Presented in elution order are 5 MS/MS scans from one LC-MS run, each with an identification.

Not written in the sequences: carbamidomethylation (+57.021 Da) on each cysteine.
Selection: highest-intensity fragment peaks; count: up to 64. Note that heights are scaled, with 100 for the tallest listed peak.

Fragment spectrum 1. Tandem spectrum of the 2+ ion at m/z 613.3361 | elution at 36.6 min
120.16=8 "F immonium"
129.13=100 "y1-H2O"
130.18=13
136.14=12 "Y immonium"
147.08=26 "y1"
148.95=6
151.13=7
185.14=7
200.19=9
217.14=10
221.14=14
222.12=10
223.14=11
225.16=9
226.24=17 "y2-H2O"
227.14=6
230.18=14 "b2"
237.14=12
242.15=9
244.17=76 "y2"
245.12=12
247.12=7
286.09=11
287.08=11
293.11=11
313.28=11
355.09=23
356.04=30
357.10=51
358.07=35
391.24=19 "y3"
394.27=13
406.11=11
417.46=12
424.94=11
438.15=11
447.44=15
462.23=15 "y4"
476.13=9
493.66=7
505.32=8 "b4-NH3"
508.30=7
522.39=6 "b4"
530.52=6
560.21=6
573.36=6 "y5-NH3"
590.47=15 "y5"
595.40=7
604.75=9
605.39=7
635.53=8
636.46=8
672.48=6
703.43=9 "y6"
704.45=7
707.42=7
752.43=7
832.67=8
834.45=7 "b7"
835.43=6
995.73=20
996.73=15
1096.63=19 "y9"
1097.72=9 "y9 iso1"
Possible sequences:
1. KTYEIQAFPK via the M+1 peak, probability 0.99

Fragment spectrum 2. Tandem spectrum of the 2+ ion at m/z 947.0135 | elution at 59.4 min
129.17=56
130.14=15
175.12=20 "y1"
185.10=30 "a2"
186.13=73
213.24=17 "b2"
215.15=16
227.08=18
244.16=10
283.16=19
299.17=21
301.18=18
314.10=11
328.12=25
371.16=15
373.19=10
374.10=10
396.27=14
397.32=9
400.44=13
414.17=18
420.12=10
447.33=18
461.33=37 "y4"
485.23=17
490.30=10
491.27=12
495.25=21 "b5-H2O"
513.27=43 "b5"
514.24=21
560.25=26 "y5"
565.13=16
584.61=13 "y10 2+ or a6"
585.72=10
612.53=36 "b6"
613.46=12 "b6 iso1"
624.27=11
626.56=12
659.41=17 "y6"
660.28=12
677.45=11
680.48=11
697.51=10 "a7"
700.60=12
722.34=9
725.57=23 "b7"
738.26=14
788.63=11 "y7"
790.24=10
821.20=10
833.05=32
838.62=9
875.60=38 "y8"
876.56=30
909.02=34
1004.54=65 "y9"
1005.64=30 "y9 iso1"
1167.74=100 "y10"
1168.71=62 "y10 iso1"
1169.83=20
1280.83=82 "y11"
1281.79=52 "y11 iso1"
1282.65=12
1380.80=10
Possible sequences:
1. VLGKDVLYESEVVSAQR via the M+1 peak, probability 0.99

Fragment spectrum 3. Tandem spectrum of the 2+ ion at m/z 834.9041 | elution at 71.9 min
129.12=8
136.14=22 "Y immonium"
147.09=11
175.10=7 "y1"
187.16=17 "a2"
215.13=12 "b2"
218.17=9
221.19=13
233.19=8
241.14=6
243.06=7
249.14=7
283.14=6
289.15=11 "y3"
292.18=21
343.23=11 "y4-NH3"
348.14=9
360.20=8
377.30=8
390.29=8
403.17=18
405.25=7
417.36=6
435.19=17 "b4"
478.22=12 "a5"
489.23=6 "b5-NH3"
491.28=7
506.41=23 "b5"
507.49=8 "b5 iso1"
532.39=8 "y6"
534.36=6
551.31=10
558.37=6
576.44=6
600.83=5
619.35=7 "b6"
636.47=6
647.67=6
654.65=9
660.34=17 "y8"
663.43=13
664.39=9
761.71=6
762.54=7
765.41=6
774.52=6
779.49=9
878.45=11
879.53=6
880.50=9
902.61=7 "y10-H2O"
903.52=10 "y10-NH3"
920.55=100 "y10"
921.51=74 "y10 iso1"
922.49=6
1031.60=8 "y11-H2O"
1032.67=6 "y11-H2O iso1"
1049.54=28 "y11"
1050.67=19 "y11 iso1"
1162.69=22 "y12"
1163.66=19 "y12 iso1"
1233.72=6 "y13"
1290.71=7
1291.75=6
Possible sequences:
1. DVYGALEPYGATAAGGR via the M+1 peak, probability 0.99

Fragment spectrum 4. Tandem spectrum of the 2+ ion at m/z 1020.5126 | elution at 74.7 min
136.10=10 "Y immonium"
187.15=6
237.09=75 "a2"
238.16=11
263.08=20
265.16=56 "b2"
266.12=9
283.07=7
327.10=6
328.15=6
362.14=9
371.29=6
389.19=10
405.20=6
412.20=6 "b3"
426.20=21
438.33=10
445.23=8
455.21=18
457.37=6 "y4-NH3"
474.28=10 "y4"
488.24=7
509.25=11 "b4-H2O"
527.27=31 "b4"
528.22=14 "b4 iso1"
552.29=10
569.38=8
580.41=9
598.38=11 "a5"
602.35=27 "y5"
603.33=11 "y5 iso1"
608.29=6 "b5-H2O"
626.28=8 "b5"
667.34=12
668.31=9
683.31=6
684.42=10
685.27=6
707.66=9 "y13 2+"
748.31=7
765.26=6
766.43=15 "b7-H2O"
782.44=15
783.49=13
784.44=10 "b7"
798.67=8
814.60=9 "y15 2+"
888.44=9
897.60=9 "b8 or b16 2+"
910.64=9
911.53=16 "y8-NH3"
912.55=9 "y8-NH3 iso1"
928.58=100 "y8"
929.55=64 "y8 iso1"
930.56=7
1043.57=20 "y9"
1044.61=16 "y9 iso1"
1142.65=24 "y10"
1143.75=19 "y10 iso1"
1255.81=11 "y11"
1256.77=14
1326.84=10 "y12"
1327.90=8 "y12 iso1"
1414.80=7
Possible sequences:
1. TYFDVSAIVDPNDKNNVK via the M+1 peak, probability 0.90
2. TYFDVSAIVDPN(deam)DKNNVK, probability 0.05
Deamidation and a 13C precursor both add about 1 Da.

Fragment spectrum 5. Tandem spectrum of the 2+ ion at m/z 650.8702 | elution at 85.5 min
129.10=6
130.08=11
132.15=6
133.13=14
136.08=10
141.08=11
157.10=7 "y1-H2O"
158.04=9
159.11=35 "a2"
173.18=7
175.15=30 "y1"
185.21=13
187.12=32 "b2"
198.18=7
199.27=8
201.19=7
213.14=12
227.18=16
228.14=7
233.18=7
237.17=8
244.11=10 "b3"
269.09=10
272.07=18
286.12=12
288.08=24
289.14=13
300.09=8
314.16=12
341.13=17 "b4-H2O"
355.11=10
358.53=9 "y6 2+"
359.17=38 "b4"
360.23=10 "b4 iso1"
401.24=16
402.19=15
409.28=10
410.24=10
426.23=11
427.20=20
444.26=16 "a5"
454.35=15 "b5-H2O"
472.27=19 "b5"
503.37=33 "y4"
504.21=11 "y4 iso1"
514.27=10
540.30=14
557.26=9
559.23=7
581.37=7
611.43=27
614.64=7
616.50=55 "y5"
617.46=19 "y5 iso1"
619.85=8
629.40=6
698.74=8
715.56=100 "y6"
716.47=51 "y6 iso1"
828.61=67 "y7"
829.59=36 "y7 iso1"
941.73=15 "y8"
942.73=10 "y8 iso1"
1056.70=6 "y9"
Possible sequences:
1. ADGDLIVLTLNR via the M+1 peak, probability 0.99

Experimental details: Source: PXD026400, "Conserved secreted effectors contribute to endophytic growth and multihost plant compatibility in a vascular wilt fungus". Sample origin: Fusarium oxysporum f. sp. lycopersici 4287. The study looks for fungal effectors (Early Root Compatibility effectors) that Fusarium oxysporum secretes during early growth on host and non-host plant roots. Secreted proteins were profiled by LC-MS/MS from apoplastic fluid of infected tomato roots or from fungal culture filtrate. Only one run, likely a culture filtrate sample, is included here. Apoplastic fluid or culture filtrate concentrated on 3 kDa cutoff Amicon columns, separated by SDS-PAGE, gel pieces excised and in-gel trypsin digested; LC-MS/MS on LTQ Orbitrap Elite. Enzymatic digestion was performed using trypsin. MS used: LTQ Orbitrap Elite. Expect fragment mass errors of up to 0.5 m/z.